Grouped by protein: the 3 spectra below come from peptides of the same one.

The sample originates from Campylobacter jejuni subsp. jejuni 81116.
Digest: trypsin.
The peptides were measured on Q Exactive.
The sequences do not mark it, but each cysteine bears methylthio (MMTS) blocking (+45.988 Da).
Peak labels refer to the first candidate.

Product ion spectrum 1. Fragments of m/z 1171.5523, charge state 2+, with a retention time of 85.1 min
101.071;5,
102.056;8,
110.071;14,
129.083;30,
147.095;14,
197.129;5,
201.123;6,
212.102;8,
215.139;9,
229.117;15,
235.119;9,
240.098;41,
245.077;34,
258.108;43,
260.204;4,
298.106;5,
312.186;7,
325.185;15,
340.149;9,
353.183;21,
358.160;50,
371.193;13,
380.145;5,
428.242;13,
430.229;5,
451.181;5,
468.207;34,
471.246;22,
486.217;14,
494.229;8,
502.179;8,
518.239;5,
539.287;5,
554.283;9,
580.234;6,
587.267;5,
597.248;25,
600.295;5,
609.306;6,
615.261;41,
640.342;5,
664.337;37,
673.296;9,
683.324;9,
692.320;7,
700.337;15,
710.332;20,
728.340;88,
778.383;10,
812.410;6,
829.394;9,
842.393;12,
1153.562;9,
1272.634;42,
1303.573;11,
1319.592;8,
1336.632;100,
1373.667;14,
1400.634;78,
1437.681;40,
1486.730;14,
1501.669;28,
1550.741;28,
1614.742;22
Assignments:
- immonium Q, 101.071
- a1, 102.056
- immonium H, 110.071
- internal LT-H2O, 197.129
- y2-NH3, 201.123
- internal NP, 212.102
- internal LT, 215.139
- internal ID, 229.117
- internal PH, 235.119
- b2-H2O, 240.098
- internal DE, 245.077
- b2, 258.108
- internal LNP, 325.185
- internal IDE-H2O, 340.149
- b3-H2O, 353.183
- internal IDE, 358.160
- b3, 371.193
- y4-CH4SO, 430.229
- b4-H2O, 468.207
- internal IDEI, 471.246
- b4, 486.217
- y4, 494.229
- a5, 587.267
- b5-H2O, 597.248
- b5, 615.261
- y6-CH4SO, 664.337
- internal PSNM(ox)LN, 673.296
- b6-H2O, 710.332
- b6, 728.340
- y7-CH4SO, 778.383
- y7, 842.393
- y11, 1303.573
- y12-CH4SO, 1336.632
- y12, 1400.634
- y13-CH4SO, 1437.681
- y13, 1501.669
- b14, 1614.742
Call: EQIDEILTPSNM(ox)LNPHM(ox)EAK
ID confidence: 99%
Close rivals: none found

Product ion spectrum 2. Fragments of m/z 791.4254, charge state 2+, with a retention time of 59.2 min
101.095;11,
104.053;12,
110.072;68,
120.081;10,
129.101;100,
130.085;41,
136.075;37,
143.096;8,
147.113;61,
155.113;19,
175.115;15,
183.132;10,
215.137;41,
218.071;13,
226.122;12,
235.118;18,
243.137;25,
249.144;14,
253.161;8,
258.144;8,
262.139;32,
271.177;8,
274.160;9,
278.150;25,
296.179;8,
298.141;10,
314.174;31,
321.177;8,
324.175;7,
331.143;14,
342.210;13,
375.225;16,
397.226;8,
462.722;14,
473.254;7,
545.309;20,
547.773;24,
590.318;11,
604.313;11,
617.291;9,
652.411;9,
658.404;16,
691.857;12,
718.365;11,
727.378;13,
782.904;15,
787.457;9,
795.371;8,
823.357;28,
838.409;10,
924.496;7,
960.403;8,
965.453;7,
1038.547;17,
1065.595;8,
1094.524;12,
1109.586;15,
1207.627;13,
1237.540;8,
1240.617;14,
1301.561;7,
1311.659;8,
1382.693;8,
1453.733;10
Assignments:
- immonium M, 104.053
- immonium H, 110.072
- y1-H2O, 129.101
- y1-NH3, 130.085
- y1, 147.113
- b3-H2O, 253.161
- y2, 262.139
- b3, 271.177
- b4, 342.210
- y3, 375.225
- b9++, 462.722
- b5, 473.254
- b11++, 547.773
- b12++, 604.313
- y6, 658.404
- y13++, 691.857
- b14++, 718.365
- y14++, 727.378
- prec-NH3++, 782.904
- y7, 787.457
- y9, 1038.547
- b11, 1094.524
- y10, 1109.586
- b12, 1207.627
- y11, 1240.617
- y12, 1311.659
- y13, 1382.693
- y14, 1453.733
Call: KAAAMANHELGLLDK
ID confidence: 99%
Close rivals: none found

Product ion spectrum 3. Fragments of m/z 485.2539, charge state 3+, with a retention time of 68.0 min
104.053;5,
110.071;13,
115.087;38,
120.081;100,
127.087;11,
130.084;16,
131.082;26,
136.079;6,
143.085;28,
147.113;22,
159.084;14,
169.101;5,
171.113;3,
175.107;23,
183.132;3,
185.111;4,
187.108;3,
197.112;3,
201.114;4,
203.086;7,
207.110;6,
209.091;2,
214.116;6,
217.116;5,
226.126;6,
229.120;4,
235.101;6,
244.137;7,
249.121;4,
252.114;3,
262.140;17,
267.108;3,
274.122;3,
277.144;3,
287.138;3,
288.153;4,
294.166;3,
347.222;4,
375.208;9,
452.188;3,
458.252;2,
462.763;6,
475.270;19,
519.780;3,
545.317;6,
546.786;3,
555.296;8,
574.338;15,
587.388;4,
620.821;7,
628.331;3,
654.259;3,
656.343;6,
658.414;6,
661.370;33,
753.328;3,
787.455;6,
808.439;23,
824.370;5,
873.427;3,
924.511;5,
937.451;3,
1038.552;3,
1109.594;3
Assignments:
- immonium M, 104.053
- immonium H, 110.071
- a2, 115.087
- y1-NH3, 130.084
- y1, 147.113
- b3, 214.116
- y2, 262.140
- internal AAM, 274.122
- internal ANHE, 452.188
- y8++, 462.763
- y9++, 519.780
- y10-NH3++, 546.786
- y10++, 555.296
- y11++, 620.821
- y12++, 656.343
- y6, 658.414
- y7, 787.455
- y8, 924.511
- y9, 1038.552
- y10, 1109.594
Call: AAAMANHELGLLDK
ID confidence: 99%
Close rivals: none found

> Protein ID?
Aspartate ammonia-lyase (aspA, A0A5T2CP69).

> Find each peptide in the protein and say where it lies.
KAAAMANHELGLLDK (54-68), AAAMANHELGLLDK (55-68), EQIDEILTPSNMLNPHMEAK (448-467).

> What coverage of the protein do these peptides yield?
35 of 468 residues covered (7%).